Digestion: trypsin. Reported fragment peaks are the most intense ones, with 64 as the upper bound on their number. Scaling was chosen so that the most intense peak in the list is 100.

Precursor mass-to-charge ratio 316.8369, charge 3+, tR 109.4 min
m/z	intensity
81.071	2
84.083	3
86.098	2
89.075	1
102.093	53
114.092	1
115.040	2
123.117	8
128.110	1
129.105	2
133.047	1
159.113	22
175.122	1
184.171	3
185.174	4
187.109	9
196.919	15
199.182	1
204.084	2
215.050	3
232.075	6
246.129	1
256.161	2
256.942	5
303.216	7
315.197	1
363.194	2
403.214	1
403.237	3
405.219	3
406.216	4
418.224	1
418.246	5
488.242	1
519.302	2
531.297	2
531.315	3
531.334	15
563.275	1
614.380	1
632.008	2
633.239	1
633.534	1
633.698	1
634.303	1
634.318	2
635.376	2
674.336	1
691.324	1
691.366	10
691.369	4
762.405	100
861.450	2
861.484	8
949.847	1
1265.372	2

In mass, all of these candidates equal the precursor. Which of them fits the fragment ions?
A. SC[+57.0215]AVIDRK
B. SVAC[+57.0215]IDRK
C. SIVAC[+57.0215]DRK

The answer is B.

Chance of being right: 0.99
Labelled peaks:
ion	m/z
y2	303.216
y3	418.246
y4	531.334
y5	691.366
y6	762.405
y7	861.450
b2	187.109
y1-H2O	129.105
y5-NH3	674.336
a2	159.113
internal-AC[+57.0215]-CO	204.084
internal-AC[+57.0215]	232.075
imm. K-NH3	84.083
imm. L/I	86.098
imm. C(cam)	133.047